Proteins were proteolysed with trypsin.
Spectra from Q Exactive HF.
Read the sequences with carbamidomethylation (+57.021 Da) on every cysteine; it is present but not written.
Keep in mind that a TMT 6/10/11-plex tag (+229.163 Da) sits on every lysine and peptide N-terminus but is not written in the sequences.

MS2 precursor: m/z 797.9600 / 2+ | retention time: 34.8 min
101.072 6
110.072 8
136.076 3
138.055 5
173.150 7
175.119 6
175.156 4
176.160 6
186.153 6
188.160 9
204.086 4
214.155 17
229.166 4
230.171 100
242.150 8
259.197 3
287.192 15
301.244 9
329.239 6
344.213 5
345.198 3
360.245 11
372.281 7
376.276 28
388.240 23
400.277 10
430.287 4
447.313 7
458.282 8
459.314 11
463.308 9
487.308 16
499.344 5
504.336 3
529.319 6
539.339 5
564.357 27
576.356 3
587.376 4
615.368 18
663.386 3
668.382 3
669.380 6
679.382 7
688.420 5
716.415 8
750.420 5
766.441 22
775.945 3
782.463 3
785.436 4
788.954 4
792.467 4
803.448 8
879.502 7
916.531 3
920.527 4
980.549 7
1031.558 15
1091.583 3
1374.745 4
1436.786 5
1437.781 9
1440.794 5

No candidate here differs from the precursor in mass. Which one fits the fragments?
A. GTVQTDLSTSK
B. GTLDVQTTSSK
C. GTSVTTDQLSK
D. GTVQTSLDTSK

GTVQTSLDTSK, choice D. The matched b and y ions number 11 for A, 4 for B, 5 for C and 15 for D.

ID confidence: 0.99
Identified fragments: cleaved tag 230.17 | y1 376.28 | y3 564.36 | b2 388.24 | b4 615.37 | b3 487.31 | b1 287.19 | b8 1031.56 | a2 360.25 | a3 459.31 | y2 463.31 | b6 803.45 | b5 716.42 | y6 879.50 | y4 679.38 | y7 980.55 | immonium Q 101.07 | a5 688.42 | parent-H2O++ 788.95 | a4 587.38 | b6-H2O 785.44 | y5 792.47 | a1 259.20 | y8-NH3 1091.58 | b7 916.53
Another precursor seems to contribute: VEAM(+15.99)GISSEAK (2+, m/z 798.44): y2 447.31 | b2 458.28 | b3 529.32 | y3 576.36 | y4 663.39 | y5 750.42 | y7 920.53